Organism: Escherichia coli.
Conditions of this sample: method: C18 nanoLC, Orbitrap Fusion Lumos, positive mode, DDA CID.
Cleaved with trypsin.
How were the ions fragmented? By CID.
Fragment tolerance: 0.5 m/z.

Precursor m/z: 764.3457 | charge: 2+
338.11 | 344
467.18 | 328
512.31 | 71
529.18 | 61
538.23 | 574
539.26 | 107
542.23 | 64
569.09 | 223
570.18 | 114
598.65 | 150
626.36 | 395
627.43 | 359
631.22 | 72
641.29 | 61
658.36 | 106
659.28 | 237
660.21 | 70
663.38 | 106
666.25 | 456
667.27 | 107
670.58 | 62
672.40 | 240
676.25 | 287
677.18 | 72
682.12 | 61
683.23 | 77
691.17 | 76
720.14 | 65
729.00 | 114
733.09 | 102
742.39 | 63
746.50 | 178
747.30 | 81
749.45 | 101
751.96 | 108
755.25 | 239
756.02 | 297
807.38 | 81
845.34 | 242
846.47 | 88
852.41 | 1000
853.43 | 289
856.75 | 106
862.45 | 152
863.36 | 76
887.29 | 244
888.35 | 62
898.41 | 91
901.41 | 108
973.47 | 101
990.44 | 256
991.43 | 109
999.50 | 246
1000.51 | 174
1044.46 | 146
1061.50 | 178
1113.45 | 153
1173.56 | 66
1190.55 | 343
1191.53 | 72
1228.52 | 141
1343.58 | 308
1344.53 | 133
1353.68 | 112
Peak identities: 852.41 = y6 | 538.23 = y4 | 666.25 = y5 | 338.11 = y2 | 1190.55 = b10 | 467.18 = y3 | 1343.58 = y10 | 853.43 = y6 M+1 | 676.25 = b6 | 990.44 = b8 | 999.50 = y7 | 845.34 = b7-NH3 | 672.40 = y10++ | 755.25 = p-H2O++ | 659.28 = b6-NH3 | 1061.50 = b9 | 1000.51 = y7 M+1 | 1113.45 = y8 | 862.45 = b7 | 1044.46 = b9-NH3 | 1228.52 = y9 | 1344.53 = y10 M+1 | 729.00 = y11++ | 1353.68 = b11 | 991.43 = b8 M+1 | 539.26 = y4 M+1 | 667.27 = y5 M+1 | 658.36 = b6-H2O | 973.47 = b8-NH3 | 846.47 = b7-NH3 M+1 | 863.36 = b7 M+1 | 677.18 = b6 M+1 | 1191.53 = b10 M+1 | 512.31 = b5-NH3 | 660.21 = b6-NH3 M+1 | 1173.56 = b10-NH3 | 529.18 = b5
Peptide candidates:
- AIDDNFWQAEYR (0.99)
Molecular formula: C69H94N18O22
Monoisotopic mass: 1526.6790 Da
Share of listed intensity explained: 69%
Cleavages seen: 11 of 11
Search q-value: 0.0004
Protein: NAD-dependent malic enzyme (maeA, Q8XAS9)
Location: 547-558
Precursor neutral mass: 1526.677 Da
Termini: one end was not made by the enzyme